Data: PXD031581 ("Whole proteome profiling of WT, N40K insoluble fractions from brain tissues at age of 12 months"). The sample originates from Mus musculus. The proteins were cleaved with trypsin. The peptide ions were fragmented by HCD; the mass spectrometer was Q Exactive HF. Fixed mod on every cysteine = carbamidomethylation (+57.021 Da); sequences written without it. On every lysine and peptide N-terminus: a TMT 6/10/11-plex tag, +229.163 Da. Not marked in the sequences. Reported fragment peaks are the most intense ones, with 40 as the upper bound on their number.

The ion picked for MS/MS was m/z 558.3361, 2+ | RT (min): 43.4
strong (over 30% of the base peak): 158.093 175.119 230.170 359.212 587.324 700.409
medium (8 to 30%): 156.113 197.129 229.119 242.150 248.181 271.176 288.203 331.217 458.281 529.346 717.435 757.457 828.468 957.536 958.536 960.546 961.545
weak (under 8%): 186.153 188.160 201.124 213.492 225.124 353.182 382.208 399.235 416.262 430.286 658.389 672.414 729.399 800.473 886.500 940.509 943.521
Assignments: y1-NH3 = 158.09 | y1 = 175.12 | int. VE-CO = 201.12 | int. VE = 229.12 | cleaved tag = 230.17 | int. LQ = 242.15 | y2-NH3 = 271.18 | y2 = 288.20 | a1 = 331.22 | b1 = 359.21 | y3-NH3 = 399.24 | y3 = 416.26 | a2 = 430.29 | b2 = 458.28 | y4 = 529.35 | b3 = 587.32 | y5 = 658.39 | a4 = 672.41 | b4 = 700.41 | y6 = 757.46 | a5 = 800.47 | b5 = 828.47
Candidates: {"EVELQLR": "99%"}
PTMs: only the fixed ones; Formula: C46[13C]4H87N12[15N]O15; Calculated monoisotopic mass: 1114.6549 Da; Precursor error: +2.4 ppm; Intensity explained: 74%; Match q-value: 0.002; Source protein: Laminin subunit alpha-3 (Lama3, Q61789); Measured neutral mass: 1114.658 Da; Stretches of unproven order: none